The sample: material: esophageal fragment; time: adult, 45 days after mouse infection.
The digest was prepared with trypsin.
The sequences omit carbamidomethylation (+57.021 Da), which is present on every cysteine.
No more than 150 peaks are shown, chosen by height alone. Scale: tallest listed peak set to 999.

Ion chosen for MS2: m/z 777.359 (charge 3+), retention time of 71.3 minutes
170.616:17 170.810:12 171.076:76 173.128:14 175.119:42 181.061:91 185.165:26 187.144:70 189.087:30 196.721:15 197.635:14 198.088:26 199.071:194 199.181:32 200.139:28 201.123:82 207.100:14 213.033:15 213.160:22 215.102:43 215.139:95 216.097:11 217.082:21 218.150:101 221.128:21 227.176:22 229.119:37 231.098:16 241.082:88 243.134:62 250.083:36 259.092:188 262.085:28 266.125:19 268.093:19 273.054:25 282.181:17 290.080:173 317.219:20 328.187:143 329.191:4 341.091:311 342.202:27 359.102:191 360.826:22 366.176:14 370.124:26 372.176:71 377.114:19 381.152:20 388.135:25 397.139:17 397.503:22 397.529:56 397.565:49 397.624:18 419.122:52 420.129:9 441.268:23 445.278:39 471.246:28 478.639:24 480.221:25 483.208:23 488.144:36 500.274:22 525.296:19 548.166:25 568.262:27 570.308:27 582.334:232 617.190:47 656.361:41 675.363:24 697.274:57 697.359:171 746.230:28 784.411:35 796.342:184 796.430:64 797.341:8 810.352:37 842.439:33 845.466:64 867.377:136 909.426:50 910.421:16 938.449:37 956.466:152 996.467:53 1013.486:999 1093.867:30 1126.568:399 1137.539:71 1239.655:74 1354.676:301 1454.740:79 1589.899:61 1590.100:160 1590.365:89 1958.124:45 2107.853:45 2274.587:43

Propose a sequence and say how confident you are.
  ESCEEELVDLLGCVDHQVAK, 0.99

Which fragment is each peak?
185.165 int(LV-CO); 189.087 a(2); 199.071 b(2)-H2O; 199.181 int(LL-CO); 200.139 y(2)-H2O; 201.123 y(2)-NH3; 213.160 int(LV); 215.102 int(VD); 215.139 int(EL-CO); 217.082 b(2); 218.150 y(2); 227.176 int(LL); 229.119 int(DL); 231.098 int(EE-CO); 241.082 int(EE-H2O); 243.134 int(EL); 259.092 int(EE); 262.085 int(CE-CO); 266.125 int(HQ); 290.080 int(CE); 317.219 y(3); 328.187 int(LVD); 329.191 int(LVD) iso1; 342.202 int(ELV); 359.102 b(3)-H2O; 370.124 int(EEE-H2O); 372.176 int(EEL); 377.114 b(3); 381.152 int(DHQ); 388.135 int(EEE); 419.122 int(CEE); 420.129 int(CEE) iso1; 441.268 int(LVDL); 445.278 y(4); 471.246 int(EELV); 480.221 int(VDHQ); 488.144 b(4)-H2O; 548.166 int(CEEE); 582.334 y(5); 617.190 b(5)-H2O; 697.359 y(6); 746.230 b(6)-H2O; 796.430 y(7); 938.449 y(8)-H2O; 956.466 y(8); 996.467 y(9)-NH3; 1013.486 y(9); 1126.568 y(10); 1239.655 y(11); 1354.676 y(12)

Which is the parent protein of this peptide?
UCR_hinge domain-containing protein (G4VT15), residues 42 to 61.